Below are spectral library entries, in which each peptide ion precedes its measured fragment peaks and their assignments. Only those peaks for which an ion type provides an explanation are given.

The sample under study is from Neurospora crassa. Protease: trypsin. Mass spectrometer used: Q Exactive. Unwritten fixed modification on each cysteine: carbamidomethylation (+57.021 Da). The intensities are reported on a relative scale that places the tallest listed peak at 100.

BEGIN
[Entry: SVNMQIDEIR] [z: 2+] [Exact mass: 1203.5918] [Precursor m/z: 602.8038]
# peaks
101.072 / 6 (imm Q)
104.054 / 7 (imm M)
112.087 / 2 (imm R-17)
158.093 / 6 (y1-17)
159.113 / 100 (a2)
175.120 / 30 (y1)
187.108 / 29 (b2)
201.124 / 6 (internal-ID-28)
214.119 / 3 (internal-VN)
215.139 / 1 (internal-EI-28)
218.097 / 11 (internal-NM-28)
225.124 / 3 (internal-EI-18)
229.118 / 1 (internal-ID)
243.134 / 1 (internal-EI)
245.077 / 4 (internal-DE)
246.091 / 6 (internal-NM)
260.107 / 4 (internal-MQ)
271.178 / 6 (y2-17)
283.142 / 3 (b3-18)
288.204 / 29 (y2)
301.152 / 22 (b3)
340.150 / 1 (internal-IDE-18)
358.162 / 4 (internal-IDE)
374.151 / 7 (internal-NMQ)
399.234 / 3 (y3-18)
417.247 / 24 (y3)
432.192 / 2 (b4)
486.220 / 1 (internal-QIDE)
515.248 / 3 (y4-17)
532.274 / 21 (y4)
645.359 / 28 (y5)
755.407 / 7 (y6-18)
756.393 / 12 (y6-17)
773.417 / 29 (y6)
904.458 / 17 (y7)
1001.475 / 9 (y8-17)
1018.501 / 26 (y8)
END
P(correct): 0.99